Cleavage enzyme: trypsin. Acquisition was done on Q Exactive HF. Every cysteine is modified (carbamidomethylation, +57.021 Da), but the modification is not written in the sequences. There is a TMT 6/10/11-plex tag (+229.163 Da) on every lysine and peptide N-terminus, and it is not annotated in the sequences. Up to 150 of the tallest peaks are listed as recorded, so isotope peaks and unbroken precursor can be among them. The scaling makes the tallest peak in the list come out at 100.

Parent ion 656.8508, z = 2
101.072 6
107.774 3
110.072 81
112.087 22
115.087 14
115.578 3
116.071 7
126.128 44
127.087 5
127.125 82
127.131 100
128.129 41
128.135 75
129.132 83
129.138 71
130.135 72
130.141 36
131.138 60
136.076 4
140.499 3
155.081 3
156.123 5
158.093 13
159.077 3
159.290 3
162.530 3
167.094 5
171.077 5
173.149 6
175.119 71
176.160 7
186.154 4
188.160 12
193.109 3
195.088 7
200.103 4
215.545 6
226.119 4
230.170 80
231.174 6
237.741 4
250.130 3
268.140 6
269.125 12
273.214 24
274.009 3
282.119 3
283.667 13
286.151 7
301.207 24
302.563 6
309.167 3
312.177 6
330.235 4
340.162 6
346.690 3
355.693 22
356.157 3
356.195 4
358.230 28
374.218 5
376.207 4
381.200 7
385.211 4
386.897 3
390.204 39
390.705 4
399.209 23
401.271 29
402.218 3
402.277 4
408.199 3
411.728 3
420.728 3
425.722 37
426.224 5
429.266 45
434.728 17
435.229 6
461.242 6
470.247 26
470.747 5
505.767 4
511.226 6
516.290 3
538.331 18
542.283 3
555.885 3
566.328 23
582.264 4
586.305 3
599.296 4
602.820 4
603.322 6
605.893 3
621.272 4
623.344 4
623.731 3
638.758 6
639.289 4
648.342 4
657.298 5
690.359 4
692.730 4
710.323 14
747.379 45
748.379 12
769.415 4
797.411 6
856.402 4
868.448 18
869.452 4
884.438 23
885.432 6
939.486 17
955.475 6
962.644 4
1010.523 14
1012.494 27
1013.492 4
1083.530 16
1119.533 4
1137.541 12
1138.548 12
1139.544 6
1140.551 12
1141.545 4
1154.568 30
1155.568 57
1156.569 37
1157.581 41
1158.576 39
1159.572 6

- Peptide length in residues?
  12 residues in total.

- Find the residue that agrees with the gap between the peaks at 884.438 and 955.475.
  The spacing comes out at 71.037. That corresponds to alanine (A), residue mass 71.037.

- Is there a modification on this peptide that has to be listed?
  No.

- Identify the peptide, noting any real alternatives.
  AGAHGSSAAAQR
Confidence: 0.99

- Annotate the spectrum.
  127.131  reporter ion
129.132  reporter ion
127.125  reporter ion
110.072  immonium H
230.170  intact tag
128.135  reporter ion
130.135  reporter ion
129.138  reporter ion
175.119  y1+
131.138  reporter ion
747.379  y8+
429.266  b3+
126.128  reporter ion
128.129  reporter ion
390.204  b7-H2O++
425.722  b8-H2O++
130.141  reporter ion
401.271  a3+
358.230  b2+
1012.494  y11+
470.247  b9++
273.214  a1+
301.207  b1+
399.209  b7++
566.328  b4+
884.438  y9+
355.693  b6++
112.087  immonium R-NH3
868.448  b8+
538.331  a4+
434.728  b8++
939.486  b9+
1010.523  b10+
158.093  y1-NH3+
748.379  y8+ isotope
195.088  internal-HG
286.151  y2-NH3+
461.242  b9-H2O++
955.475  y10+
797.411  b7+
435.229  b8++ isotope
603.322  y6+
101.072  immonium Q
231.174  intact tag isotope
470.747  b9++ isotope
167.094  internal-HG-CO
374.218  y3+
426.224  b8-H2O++ isotope
623.344  b5+
356.195  b6++ isotope
200.103  internal-AQ
690.359  y7+
505.767  b10++
390.705  b7-H2O++ isotope
869.452  b8+ isotope
1013.492  y11+ isotope
330.235  a2+
402.277  a3+ isotope
648.342  p-NH3++
769.415  a7+
282.119  internal-HGS
346.690  b6-H2O++
516.290  y5+
159.077  internal-SA